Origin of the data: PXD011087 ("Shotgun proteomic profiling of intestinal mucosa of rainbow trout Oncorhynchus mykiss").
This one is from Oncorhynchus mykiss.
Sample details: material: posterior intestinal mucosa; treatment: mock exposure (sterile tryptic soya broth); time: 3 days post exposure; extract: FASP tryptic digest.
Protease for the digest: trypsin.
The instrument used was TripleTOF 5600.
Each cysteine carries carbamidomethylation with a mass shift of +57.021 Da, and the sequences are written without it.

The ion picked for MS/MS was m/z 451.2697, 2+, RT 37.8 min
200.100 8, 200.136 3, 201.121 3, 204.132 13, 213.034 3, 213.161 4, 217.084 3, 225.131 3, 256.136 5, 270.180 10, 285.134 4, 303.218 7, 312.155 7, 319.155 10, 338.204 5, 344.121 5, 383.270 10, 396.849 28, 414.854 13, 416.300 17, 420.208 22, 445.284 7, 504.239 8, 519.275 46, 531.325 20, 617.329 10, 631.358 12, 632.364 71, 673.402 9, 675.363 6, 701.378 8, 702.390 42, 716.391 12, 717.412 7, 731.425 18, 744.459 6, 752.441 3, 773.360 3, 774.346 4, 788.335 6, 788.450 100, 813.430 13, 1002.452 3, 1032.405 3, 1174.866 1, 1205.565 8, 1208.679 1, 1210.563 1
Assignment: IGVLVTDGK, very strong, 99%
Precursor mass error: -3.5 ppm
Cleavages seen: 7 of 8
Order taken from the database: G8-K9
Interpreted peaks: 204.132 is y2, 319.155 is y3, 420.208 is y4, 519.275 is y5, 632.364 is y6, 731.425 is y7, 788.450 is y8, 270.180 is b3, 383.270 is b4, 201.121 is internal VT, 213.161 is internal VL